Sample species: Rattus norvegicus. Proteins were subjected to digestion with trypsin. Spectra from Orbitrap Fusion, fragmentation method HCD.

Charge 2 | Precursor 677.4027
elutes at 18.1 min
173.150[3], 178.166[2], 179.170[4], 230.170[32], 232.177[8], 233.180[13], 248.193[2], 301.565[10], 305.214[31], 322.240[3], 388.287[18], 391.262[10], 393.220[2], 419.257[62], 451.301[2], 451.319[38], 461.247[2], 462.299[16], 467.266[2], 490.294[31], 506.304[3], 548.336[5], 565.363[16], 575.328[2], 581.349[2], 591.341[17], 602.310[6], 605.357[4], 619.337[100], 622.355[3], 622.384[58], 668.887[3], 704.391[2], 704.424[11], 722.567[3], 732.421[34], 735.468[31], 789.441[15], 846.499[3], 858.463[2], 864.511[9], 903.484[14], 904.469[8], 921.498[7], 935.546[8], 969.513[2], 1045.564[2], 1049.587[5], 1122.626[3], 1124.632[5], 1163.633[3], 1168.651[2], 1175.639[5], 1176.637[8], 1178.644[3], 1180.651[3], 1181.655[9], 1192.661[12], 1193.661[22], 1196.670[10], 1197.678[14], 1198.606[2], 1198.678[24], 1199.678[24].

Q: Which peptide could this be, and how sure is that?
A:
1. [TMTpro]-NAEIGNK[TMTpro] 0.99

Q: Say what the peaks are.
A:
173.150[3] n/a, 178.166[2] n/a, 179.170[4] n/a, 230.170[32] n/a, 232.177[8] n/a, 233.180[13] n/a, 248.193[2] n/a, 301.565[10] n/a, 305.214[31] cleaved tag, 322.240[3] n/a, 388.287[18] n/a, 391.262[10] a1, 393.220[2] n/a, 419.257[62] b1, 451.301[2] n/a, 451.319[38] y1, 461.247[2] n/a, 462.299[16] a2, 467.266[2] n/a, 490.294[31] b2, 506.304[3] n/a, 548.336[5] y2-NH3, 565.363[16] y2, 575.328[2] n/a, 581.349[2] n/a, 591.341[17] a3, 602.310[6] b3-NH3, 605.357[4] y3-NH3, 619.337[100] b3, 622.355[3] n/a, 622.384[58] y3, 668.887[3] precursor-NH3 2+, 704.391[2] n/a, 704.424[11] a4, 722.567[3] n/a, 732.421[34] b4, 735.468[31] y4, 789.441[15] b5, 846.499[3] y5-H2O, 858.463[2] n/a, 864.511[9] y5, 903.484[14] b6, 904.469[8] n/a, 921.498[7] n/a, 935.546[8] y6, 969.513[2] n/a, 1045.564[2] n/a, 1049.587[5] n/a, 1122.626[3] n/a, 1124.632[5] n/a, 1163.633[3] n/a, 1168.651[2] n/a, 1175.639[5] n/a, 1176.637[8] n/a, 1178.644[3] n/a, 1180.651[3] n/a, 1181.655[9] n/a, 1192.661[12] n/a, 1193.661[22] n/a, 1196.670[10] n/a, 1197.678[14] n/a, 1198.606[2] n/a, 1198.678[24] n/a, 1199.678[24] n/a.

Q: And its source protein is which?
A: dolichyl-diphosphooligosaccharide--protein glycotransferase (Stt3b, A0ABK0L9F4), residues 741 to 747; it is shared, with other genes numbering 1.

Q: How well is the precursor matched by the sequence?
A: By calculation the m/z is 677.4027, which means an error of 0.0 ppm.

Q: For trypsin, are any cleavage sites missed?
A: None were missed.

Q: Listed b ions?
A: b1, b2, b3, b4, b5 and b6.